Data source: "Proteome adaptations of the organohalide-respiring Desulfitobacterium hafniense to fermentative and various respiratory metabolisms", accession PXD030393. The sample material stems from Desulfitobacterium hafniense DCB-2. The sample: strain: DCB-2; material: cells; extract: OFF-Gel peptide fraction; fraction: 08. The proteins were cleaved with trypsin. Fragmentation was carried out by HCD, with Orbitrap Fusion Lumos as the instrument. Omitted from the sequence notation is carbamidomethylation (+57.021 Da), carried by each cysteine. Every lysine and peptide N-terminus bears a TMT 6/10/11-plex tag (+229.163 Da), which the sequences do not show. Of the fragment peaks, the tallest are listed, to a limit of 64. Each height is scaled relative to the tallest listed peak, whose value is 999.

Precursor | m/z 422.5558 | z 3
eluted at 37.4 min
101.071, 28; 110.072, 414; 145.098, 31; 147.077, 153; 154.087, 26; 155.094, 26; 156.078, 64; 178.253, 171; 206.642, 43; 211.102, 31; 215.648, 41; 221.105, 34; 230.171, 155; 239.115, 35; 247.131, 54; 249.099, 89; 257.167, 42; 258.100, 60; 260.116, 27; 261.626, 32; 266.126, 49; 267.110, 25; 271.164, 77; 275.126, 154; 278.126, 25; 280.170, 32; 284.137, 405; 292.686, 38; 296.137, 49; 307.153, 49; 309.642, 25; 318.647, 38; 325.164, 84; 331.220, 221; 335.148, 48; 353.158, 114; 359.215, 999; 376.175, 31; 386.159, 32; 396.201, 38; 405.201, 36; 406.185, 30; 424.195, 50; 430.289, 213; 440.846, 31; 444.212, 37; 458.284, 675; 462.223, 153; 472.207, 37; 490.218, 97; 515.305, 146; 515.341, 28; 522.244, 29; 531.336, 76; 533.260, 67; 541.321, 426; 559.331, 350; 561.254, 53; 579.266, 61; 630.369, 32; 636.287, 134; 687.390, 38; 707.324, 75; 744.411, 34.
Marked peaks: 147.077 (y1), 284.137 (y2), 211.102 (y3++), 522.244 (y4), 261.626 (y4++), 579.266 (y5), 636.287 (y6), 318.647 (y6++), 707.324 (y7), 359.215 (b1), 458.284 (b2), 559.331 (b3), 630.369 (b4), 687.390 (b5), 744.411 (b6), 266.126 (y2-H2O), 267.110 (y2-NH3), 561.254 (y5-H2O), 309.642 (y6-H2O++), 541.321 (b3-H2O), 331.220 (a1), 430.289 (a2), 531.336 (a3), 221.105 (TH-H2O internal), 239.115 (TH internal), 247.131 (HH-CO internal), 275.126 (HH internal), 278.126 (GTH-H2O internal), 296.137 (GTH internal), 353.158 (GGTH internal), 376.175 (THH internal), 101.071 (immonium Q), 110.072 (immonium H), 230.171 (whole tag)
Best hit: EVTAGGTHHQ
Chance of being right: 99%
Mods: only the fixed ones; Share of listed intensity explained: 75%; Backbone bonds with an ion: 9 of 9; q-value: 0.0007; Protein: Succinate--CoA ligase (ADP-forming) (Dhaf_2065, B8FRW4); Position in protein: 381-390; Observed mass: 1264.646 Da